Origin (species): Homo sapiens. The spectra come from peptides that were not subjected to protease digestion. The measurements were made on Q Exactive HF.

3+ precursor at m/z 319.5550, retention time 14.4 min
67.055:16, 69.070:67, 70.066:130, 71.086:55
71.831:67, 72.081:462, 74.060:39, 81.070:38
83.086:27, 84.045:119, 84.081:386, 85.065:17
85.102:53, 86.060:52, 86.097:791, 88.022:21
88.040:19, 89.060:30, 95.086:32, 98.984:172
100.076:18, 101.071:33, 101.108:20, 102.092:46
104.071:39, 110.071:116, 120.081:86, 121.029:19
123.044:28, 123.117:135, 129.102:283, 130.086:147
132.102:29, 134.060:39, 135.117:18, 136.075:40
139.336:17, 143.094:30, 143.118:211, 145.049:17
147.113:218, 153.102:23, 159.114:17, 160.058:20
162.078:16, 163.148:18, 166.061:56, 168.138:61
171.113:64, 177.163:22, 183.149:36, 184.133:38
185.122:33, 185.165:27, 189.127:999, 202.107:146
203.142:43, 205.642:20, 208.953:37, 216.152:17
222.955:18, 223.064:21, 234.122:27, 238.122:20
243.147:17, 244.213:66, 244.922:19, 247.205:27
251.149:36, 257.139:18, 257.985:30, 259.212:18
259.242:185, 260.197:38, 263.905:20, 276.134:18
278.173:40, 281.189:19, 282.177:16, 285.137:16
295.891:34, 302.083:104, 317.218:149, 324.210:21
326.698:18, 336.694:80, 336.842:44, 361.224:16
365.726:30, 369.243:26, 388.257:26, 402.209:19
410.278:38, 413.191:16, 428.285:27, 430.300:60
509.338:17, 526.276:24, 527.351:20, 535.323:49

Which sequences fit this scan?
KVLSVIGLK [high, 90%]

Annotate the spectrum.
[(72.081, "imm. V"), (74.060, "y1 2+"), (84.081, "imm. K-NH3"), (86.097, "imm. L/I"), (101.108, "a1"), (129.102, "y1-H2O"), (130.086, "y1-NH3"), (147.113, "y1"), (159.114, "y3 2+"), (205.642, "b4-H2O 2+"), (260.197, "y2"), (317.218, "y3"), (410.278, "b4-H2O"), (428.285, "b4"), (430.300, "y4"), (509.338, "b5-H2O"), (527.351, "b5")]

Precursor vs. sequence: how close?
Error +0.2 ppm vs. calculated m/z 319.5549.

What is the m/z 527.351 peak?
Ion: b5. m/z: 527.351. Corresponds to the first 5 residues (KVLSV), charge 1+.

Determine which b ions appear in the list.
b4 and b5.

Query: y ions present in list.
y1, y2, y3 and y4.